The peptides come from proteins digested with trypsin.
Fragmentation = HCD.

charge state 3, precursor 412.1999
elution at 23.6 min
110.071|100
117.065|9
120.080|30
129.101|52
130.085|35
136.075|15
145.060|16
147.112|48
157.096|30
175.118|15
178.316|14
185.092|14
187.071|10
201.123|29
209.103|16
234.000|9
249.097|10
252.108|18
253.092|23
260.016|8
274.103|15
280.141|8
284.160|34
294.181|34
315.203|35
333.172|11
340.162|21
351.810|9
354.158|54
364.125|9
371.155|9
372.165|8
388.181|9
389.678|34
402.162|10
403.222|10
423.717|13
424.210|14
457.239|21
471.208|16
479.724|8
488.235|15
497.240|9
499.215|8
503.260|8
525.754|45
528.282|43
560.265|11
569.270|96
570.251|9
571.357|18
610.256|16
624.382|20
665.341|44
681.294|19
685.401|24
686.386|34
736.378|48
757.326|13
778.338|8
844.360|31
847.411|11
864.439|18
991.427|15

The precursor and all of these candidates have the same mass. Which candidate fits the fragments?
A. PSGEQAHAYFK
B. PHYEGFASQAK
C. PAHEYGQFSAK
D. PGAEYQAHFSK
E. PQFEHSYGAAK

Choice A (PSGEQAHAYFK). The matched b and y ions number 19 for A, 2 for B, 2 for C, 2 for D and 2 for E.

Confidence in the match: secure
Matched peaks:
110.071: imm(H)
569.270: y10^2+
354.158: b7^2+
129.101: y1-H2O
147.112: y1
736.378: y6
525.754: y9^2+
665.341: y5
528.282: y4
130.085: y1-NH3
389.678: b8^2+
294.181: y2
157.096: a2
120.080: imm(F)
457.239: y3
864.439: y7
145.060: int(SG)
471.208: b9^2+
209.103: int(AH)
136.075: imm(Y)
274.103: int(SGE)
488.235: y8-H2O^2+
185.092: b2
424.210: y7-NH3^2+
560.265: y10-H2O^2+
847.411: y7-NH3
333.172: y5^2+
402.162: int(SGEQ)
187.071: int(GE)
570.251: b6
497.240: y8^2+
371.155: b4
117.065: int(SG-CO)
280.141: int(AHA)
372.165: int(HAY)
499.215: b5
778.338: b8